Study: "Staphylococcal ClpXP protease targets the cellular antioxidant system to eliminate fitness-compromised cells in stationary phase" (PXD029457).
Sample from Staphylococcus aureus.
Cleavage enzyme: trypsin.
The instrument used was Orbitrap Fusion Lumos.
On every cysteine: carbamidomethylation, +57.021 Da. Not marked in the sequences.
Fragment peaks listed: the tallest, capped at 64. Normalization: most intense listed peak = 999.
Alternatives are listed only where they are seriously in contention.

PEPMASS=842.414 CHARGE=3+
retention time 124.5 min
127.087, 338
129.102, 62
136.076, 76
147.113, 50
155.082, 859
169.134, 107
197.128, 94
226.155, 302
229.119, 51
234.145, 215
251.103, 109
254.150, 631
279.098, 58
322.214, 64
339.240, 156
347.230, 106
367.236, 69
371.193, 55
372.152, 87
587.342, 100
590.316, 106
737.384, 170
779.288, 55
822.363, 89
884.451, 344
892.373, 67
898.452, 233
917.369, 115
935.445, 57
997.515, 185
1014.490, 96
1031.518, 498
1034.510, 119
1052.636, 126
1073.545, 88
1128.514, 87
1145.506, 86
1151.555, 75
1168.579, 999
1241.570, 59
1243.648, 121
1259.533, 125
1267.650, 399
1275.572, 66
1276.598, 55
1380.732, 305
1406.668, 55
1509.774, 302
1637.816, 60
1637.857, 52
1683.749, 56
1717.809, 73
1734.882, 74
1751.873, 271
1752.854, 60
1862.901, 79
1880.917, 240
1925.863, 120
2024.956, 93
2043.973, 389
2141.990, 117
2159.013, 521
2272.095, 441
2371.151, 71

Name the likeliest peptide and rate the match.
GPVIDYENQELVHFFFNELSK (confident)

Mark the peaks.
ion	m/z
a2	127.087
y1-H2O	129.102
imm Y	136.076
y1	147.113
b2	155.082
internal-PV-CO	169.134
internal-PV	197.128
a3	226.155
internal-ID	229.119
y2	234.145
internal-DY-CO	251.103
b3	254.150
internal-DY	279.098
a4	339.240
y3	347.230
b4	367.236
internal-QEL	371.193
internal-ENQ	372.152
y5	590.316
y6	737.384
y7	884.451
y8-NH3	1014.490
y8	1031.518
b10	1145.506
y9-NH3	1151.555
y9	1168.579
b11-NH3	1241.570
y10	1267.650
y11	1380.732
y12	1509.774
y14	1751.873
y15-H2O	1862.901
y15	1880.917
y16	2043.973
y17-NH3	2141.990
y17	2159.013
y18	2272.095
y19	2371.151

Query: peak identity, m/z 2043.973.
The peak at m/z 2043.973 is y16: the last 16 residues (YENQELVHFFFNELSK), charge 1+.

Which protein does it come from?
Aminoacyltransferase FemA (femA, P0A0A5), residues 75 to 95 (other genes whose proteins hold it: 2).

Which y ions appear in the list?
y1, y2, y3, y5, y6, y7, y8, y9, y10, y11, y12, y14, y15, y16, y17, y18 and y19.